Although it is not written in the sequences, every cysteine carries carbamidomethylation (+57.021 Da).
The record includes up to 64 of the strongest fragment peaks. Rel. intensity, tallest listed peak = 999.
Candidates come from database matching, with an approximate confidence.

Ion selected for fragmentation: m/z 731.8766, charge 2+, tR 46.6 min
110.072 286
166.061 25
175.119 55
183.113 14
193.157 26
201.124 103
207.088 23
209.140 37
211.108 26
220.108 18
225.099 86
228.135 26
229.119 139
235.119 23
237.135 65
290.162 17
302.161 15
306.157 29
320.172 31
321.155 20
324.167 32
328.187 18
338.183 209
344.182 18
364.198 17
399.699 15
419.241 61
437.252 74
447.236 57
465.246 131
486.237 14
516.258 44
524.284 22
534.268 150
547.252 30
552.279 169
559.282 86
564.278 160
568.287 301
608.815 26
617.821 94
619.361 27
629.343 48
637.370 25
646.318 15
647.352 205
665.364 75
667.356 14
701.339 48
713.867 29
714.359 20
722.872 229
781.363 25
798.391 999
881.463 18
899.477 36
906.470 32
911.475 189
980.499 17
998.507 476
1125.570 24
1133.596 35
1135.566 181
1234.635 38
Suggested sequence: EVVHSIPHPEYR
Assignment confidence: almost certain
Alternative assignments: none close
Formula: C66H99N19O19; Mass error: +1.5 ppm; Bond coverage: 10 of 11; Species: Homo sapiens; Order not fixed by the main ion series: P9-E10
Identified fragments: 110.072 = Imm-H | 175.119 = y1 | 201.124 = a2 | 207.088 = internal HS-H2O | 209.140 = internal VH-CO | 211.108 = b2-H2O | 225.099 = internal HS | 229.119 = b2 | 235.119 = internal PH | 237.135 = internal VH | 306.157 = internal VHS-H2O | 320.172 = y2-H2O | 321.155 = y2-NH3 | 324.167 = internal VHS | 328.187 = b3 | 338.183 = y2 | 399.699 = y6(2+) | 437.252 = a4 | 447.236 = b4-H2O | 465.246 = b4 | 524.284 = a5 | 534.268 = b5-H2O | 547.252 = y4-NH3 | 552.279 = b5 | 559.282 = y9-H2O(2+) | 564.278 = y4 | 568.287 = y9(2+) | 608.815 = y10-H2O(2+) | 617.821 = y10(2+) | 637.370 = a6 | 647.352 = b6-H2O | 665.364 = b6 | 667.356 = y11(2+) | 701.339 = y5 | 722.872 = prec-H2O(2+) | 781.363 = y6-NH3 | 798.391 = y6 | 881.463 = b8-H2O | 899.477 = b8 | 911.475 = y7 | 980.499 = y8-H2O | 998.507 = y8 | 1125.570 = b10 | 1135.566 = y9 | 1234.635 = y10

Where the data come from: The specimen is from Homo sapiens. Conditions of this sample: material: saliva; clinical group: healthy; fraction: 1. Protease used: trypsin. Precursors were fragmented using HCD.